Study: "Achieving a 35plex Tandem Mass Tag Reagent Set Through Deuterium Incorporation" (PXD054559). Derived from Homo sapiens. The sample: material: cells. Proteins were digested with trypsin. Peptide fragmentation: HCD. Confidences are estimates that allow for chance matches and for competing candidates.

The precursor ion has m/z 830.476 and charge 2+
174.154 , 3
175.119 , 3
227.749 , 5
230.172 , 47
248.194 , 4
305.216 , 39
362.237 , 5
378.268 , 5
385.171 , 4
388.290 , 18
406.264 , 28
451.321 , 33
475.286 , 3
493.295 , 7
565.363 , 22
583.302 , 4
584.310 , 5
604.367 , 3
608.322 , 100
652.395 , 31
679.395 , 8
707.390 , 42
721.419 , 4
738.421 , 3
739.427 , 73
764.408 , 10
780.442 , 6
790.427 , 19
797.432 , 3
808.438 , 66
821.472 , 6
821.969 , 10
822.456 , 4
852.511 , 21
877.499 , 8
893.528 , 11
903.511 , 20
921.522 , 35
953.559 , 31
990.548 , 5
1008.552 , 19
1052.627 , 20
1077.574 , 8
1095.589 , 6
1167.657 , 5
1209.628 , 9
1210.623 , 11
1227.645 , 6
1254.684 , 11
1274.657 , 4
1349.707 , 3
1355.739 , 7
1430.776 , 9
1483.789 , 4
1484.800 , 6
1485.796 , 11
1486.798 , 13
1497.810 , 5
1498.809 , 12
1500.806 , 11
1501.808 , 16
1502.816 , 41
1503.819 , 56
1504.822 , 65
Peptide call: [+304.2071]-TSDVTISSNK[+304.2071]
Confidence in the match: high, 99%
Modifications: a TMTpro tag on the N-terminus and a TMTpro tag on K10 | Molecular formula: C58[13C]14H124N14[15N]4O25 | Monoisotopic mass: 1658.9336 Da | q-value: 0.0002 | Precursor neutral mass: 1658.937 Da
Peak assignments: cleaved tag (305.216), a1 (378.268), b1 (406.264), y1 (451.321), b2-H2O (475.286), b2 (493.295), y2 (565.363), b3 (608.322), y3 (652.395), a4 (679.395), b4 (707.390), y4-H2O (721.419), y4 (739.427), a5 (780.442), b5-H2O (790.427), b5 (808.438), prec-H2O++ (821.472), prec-NH3++ (821.969), y5 (852.511), a6 (893.528), b6-H2O (903.511), b6 (921.522), y6 (953.559), b7-H2O (990.548), b7 (1008.552), y7 (1052.627), b8-H2O (1077.574), b8 (1095.589), y8 (1167.657), b9 (1209.628), b9 isotope (1210.623), y9 (1254.684)